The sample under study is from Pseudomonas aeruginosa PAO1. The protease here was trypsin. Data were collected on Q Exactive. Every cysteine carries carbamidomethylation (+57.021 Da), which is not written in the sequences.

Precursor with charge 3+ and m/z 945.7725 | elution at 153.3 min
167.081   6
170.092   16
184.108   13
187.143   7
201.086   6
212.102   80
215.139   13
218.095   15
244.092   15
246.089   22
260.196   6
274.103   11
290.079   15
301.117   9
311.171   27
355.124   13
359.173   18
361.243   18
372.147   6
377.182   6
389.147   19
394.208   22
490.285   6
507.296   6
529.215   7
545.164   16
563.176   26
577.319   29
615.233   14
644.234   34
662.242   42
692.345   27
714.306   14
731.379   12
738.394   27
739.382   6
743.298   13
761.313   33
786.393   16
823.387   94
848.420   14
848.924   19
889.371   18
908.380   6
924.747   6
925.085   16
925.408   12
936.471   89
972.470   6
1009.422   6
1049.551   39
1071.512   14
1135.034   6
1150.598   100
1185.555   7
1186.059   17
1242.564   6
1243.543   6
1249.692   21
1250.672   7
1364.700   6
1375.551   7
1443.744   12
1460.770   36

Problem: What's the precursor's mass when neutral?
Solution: M = (m/z − 1.00728) × 3 = 2834.296 Da.

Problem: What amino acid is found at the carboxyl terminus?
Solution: Lysine, i.e. K.

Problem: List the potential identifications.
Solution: DGTCEVVQGDAENPNVTLIMDSETLK
ID confidence: 99%

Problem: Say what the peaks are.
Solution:
m/z 184.108: NP-CO internal
m/z 187.143: TL-CO internal
m/z 201.086: AE internal
m/z 212.102: NP internal
m/z 215.139: TL internal
m/z 244.092: EN internal
m/z 260.196: y2
m/z 274.103: b3
m/z 290.079: CE internal
m/z 311.171: PNV internal
m/z 361.243: y3
m/z 389.147: CEV internal
m/z 490.285: y4
m/z 545.164: b5-H2O
m/z 563.176: b5
m/z 577.319: y5
m/z 644.234: b6-H2O
m/z 662.242: b6
m/z 692.345: y6
m/z 743.298: b7-H2O
m/z 761.313: b7
m/z 823.387: y7
m/z 889.371: b8
m/z 936.471: y8
m/z 1049.551: y9
m/z 1150.598: y10
m/z 1375.551: b13
m/z 1443.744: y13-NH3
m/z 1460.770: y13

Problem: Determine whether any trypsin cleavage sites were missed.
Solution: It has none.

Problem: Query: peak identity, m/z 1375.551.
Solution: What appears at m/z 1375.551 is b13, namely the first 13 residues (DGTCEVVQGDAEN), charge 1+.

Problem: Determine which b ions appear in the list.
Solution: b3, b5, b6, b7, b8 and b13.

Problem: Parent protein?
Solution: SCP2 domain-containing protein (PA1830, Q9I2R5), residues 43 to 68.